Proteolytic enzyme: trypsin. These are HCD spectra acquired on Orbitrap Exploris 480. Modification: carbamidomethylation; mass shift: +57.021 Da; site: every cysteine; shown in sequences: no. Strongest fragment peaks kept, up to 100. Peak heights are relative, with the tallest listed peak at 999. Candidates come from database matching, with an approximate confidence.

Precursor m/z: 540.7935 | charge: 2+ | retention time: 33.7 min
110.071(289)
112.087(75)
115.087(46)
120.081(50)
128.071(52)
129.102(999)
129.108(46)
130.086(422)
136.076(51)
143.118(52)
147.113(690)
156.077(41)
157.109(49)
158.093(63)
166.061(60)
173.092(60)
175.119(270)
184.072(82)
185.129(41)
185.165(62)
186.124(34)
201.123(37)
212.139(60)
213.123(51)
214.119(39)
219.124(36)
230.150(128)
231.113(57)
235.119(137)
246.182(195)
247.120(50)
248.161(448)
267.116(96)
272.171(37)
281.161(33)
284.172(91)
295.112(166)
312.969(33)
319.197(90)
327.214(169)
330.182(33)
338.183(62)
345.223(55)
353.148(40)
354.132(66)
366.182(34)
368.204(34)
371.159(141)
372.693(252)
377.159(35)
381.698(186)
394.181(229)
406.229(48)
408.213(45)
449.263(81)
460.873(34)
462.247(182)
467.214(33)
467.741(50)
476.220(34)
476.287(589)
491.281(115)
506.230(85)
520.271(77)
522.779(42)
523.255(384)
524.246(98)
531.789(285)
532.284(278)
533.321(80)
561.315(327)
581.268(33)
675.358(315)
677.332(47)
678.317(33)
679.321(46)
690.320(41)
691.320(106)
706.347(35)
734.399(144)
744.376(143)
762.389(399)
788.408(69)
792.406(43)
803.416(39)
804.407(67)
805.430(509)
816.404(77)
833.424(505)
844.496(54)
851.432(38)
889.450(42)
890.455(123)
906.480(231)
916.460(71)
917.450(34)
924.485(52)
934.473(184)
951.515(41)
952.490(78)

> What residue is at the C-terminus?
The residue is lysine (K).

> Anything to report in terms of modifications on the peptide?
No, there is none to report.

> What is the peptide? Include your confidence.
* RSAFVNSATK, probability 99%

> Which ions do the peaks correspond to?
147.113 y1
248.161 y2
319.197 y3
406.229 y4
520.271 y5
924.485 y9
462.247 b4
561.315 b5
281.161 b5(2+)
675.358 b6
338.183 b6(2+)
762.389 b7
381.698 b7(2+)
833.424 b8
934.473 b9
467.741 b9(2+)
129.102 y1-H2O
130.086 y1-NH3
230.150 y2-H2O
744.376 b7-H2O
372.693 b7-H2O(2+)
816.404 b8-NH3
408.213 b8-H2O(2+)
916.460 b9-H2O
917.450 b9-NH3
533.321 a5
734.399 a7
805.430 a8
906.480 a9
531.789 parent-H2O(2+)
532.284 parent-NH3(2+)
173.092 internal-AT
186.124 internal-VN-CO
214.119 internal-VN
112.087 immonium R-NH3
120.081 immonium F

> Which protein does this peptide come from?
Glycoside hydrolase (GQ588_13305, A0A857DME4), residues 454 to 463.

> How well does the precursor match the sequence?
Error in ppm: +0.1 (calculated m/z 540.7935).